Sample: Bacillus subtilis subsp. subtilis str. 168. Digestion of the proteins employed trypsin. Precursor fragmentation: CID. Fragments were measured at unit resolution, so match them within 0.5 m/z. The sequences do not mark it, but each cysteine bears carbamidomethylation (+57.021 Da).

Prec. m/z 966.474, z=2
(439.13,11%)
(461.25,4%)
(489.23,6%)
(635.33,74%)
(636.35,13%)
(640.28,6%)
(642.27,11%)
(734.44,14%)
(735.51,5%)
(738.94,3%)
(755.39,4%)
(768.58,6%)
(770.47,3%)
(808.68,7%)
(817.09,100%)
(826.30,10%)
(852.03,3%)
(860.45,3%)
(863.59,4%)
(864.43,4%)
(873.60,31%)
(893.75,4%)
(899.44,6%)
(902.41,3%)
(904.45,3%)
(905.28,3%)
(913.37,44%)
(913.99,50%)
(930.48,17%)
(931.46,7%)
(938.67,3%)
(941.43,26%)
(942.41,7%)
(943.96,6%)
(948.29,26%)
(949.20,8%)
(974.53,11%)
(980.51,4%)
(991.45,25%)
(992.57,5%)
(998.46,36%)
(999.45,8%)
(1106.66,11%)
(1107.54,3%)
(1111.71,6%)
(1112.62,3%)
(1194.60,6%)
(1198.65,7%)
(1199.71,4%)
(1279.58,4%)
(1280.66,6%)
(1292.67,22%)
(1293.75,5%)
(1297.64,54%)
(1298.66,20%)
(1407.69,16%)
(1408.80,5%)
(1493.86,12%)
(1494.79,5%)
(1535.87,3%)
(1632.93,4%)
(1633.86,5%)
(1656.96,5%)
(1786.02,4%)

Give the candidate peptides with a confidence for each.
{"GELPKDWDQEVPVYEK": 0.99}

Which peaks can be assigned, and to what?
439.13: y3+, 635.33: y5+, 734.44: y6+, 863.59: y7+, 991.45: y8+, 1106.66: y9+, 1292.67: y10+, 1407.69: y11+, 1535.87: y12+, 768.58: y12++, 1632.93: y13+, 817.09: y13++, 873.60: y14++, 640.28: b6+, 826.30: b7+, 941.43: b8+, 1198.65: b10+, 1297.64: b11+, 1493.86: b13+, 1656.96: b14+, 1786.02: b15+, 974.53: y8-NH3+, 1279.58: b11-H2O+, 1280.66: b11-NH3+, 636.35: y5+ isotope, 735.51: y6+ isotope, 942.41: b8+ isotope, 992.57: y8+ isotope, 1107.54: y9+ isotope, 1199.71: b10+ isotope, 1293.75: y10+ isotope, 1298.66: b11+ isotope, 1408.80: y11+ isotope, 1494.79: b13+ isotope

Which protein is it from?
Transketolase (tkt, P45694), residues 335 to 350.

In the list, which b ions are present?
b6, b7, b8, b10, b11, b13, b14 and b15.

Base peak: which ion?
Peak m/z 817.09 -> y13++: the last 13 residues (PKDWDQEVPVYEK), charge 2+.